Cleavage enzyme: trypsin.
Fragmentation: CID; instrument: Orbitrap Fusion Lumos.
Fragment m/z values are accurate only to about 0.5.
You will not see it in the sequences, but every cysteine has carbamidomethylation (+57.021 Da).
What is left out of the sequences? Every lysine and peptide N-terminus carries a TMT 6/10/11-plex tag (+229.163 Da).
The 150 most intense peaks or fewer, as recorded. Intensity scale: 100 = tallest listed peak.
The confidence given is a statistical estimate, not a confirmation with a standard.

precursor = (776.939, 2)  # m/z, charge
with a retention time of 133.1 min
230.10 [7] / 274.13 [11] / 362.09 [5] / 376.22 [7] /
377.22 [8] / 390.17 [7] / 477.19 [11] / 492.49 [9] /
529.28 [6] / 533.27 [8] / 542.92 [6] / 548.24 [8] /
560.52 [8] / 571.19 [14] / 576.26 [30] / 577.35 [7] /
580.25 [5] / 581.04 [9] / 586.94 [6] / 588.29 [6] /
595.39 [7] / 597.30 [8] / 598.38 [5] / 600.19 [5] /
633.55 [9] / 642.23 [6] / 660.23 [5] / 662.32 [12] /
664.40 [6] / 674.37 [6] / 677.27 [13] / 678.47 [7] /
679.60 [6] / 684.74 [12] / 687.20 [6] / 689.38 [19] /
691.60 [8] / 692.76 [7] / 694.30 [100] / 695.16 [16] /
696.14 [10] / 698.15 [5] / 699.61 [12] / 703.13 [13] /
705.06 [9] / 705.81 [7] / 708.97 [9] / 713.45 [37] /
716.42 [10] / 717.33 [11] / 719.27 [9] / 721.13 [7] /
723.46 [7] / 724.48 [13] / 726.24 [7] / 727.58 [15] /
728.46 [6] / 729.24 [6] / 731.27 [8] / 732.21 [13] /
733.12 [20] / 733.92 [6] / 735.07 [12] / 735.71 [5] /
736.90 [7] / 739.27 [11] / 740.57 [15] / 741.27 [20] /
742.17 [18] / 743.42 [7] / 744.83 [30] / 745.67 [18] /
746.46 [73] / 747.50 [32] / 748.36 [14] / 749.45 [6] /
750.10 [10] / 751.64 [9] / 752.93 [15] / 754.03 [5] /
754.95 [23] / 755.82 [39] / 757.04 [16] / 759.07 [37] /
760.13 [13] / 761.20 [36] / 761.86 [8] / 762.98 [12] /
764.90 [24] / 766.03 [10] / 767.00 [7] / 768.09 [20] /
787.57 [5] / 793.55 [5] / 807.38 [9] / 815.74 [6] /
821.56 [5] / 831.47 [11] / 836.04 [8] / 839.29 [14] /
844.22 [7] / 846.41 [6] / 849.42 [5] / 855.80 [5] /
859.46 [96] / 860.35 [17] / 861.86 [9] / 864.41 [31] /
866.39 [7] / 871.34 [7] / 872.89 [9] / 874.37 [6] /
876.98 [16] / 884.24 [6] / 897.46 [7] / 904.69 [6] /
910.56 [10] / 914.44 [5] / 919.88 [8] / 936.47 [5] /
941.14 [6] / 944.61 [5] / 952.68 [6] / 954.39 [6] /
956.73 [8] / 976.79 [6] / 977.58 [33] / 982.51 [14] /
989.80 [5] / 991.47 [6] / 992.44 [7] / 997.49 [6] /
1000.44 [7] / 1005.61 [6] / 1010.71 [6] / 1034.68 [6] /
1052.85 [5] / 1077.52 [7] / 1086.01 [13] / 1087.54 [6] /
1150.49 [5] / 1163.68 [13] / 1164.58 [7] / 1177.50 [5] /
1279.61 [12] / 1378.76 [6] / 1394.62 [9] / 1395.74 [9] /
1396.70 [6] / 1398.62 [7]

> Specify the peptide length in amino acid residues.
12 amino acid residues.

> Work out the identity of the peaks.
y2 = 274.13 | a1 = 362.09 | b1 = 390.17 | b2 = 477.19 | a3 = 548.24 | b3 = 576.26 | b3 isotope = 577.35 | y5-NH3 = 580.25 | y5 = 597.30 | b4 = 689.38 | y6 = 694.30 | y6 isotope = 695.16 | b5 = 746.46 | b5 isotope = 747.50 | precursor-H2O 2+ = 768.09 | y7 = 807.38 | a6 = 831.47 | y8-H2O = 846.41 | b6 = 859.46 | b6 isotope = 860.35 | y8 = 864.41 | y9 = 977.58 | y11 = 1163.68 | y11 isotope = 1164.58 | b10 = 1279.61 | b11 = 1378.76

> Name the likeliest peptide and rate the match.
CSVIGIPPPEVR - confident, 99%

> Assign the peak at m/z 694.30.
m/z 694.30 = y6; the last 6 residues (PPPEVR), charge 1+.

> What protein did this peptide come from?
Isoform 3 of Titin (Ttn, A2ASS6-3), residues 5305 to 5316 (not unique: other genes encoding it, 1).